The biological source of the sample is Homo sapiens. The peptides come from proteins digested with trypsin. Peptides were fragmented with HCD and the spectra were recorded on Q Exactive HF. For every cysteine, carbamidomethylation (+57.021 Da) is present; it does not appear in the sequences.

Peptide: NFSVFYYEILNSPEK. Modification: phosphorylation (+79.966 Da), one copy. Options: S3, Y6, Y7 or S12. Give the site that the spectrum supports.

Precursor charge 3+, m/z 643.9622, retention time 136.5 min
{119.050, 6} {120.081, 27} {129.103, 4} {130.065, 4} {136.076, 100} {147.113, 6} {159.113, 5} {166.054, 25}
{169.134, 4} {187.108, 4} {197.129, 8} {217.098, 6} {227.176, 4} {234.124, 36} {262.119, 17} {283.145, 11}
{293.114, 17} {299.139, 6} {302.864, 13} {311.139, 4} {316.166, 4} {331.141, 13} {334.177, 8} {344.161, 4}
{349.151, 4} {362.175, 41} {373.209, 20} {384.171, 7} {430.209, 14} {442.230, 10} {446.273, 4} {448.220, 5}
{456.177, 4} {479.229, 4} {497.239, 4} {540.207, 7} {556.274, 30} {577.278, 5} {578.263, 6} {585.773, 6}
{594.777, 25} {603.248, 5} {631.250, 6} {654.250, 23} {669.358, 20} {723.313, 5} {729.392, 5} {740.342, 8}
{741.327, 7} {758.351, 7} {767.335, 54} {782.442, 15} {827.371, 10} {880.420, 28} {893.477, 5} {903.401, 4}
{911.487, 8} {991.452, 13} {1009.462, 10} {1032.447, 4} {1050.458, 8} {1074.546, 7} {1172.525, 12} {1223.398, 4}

y5 at 654.250, y6 at 767.335 and y7 at 880.420 will fit S12 but will not fit Y7. For y5 at 654.250, y6 at 767.335 and y7 at 880.420, S12 gives a match and placement on Y6 gives none. Modification at S12 explains y5 at 654.250, y6 at 767.335 and y7 at 880.420; modification at S3 does not. The modified site is S12, giving NFSVFYYEILNS(+79.97)PEK.

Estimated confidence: 99%
What each peak is: y1 +K 147.113; y3 +PE 373.209; y3++ 187.108; y4 +S(+79.97) 540.207; y5 +N 654.250; y6 +L 767.335; y6++ 384.171; y7 +I 880.420; y8 +E 1009.462; y9 +Y 1172.525; b2 +NF 262.119; b3 +S 349.151; b4 +V 448.220; b6 +FY 758.351; b8 +YE 1050.458; y1-H2O 129.103; y4-H3PO4 442.230; y5-H3PO4 556.274; y6-H3PO4 669.358; y7-H3PO4 782.442; y8-H3PO4 911.487; y8-H2O 991.452; y9-H3PO4 1074.546; b3-H2O 331.141; b4-H2O 430.209; b5-H2O 577.278; b5-NH3 578.263; b6-H2O 740.342; b6-NH3 741.327; b7-H2O 903.401; b8-H2O 1032.447; a2 234.124; internal-IL 227.176; internal-FY-CO 283.145; internal-YE 293.114; internal-FY 311.139; internal-FSV-H2O 316.166; internal-FSV 334.177; internal-YYE 456.177; internal-SVFY 497.239; internal-FYYE 603.248; imm. F 120.081; imm. Y 136.076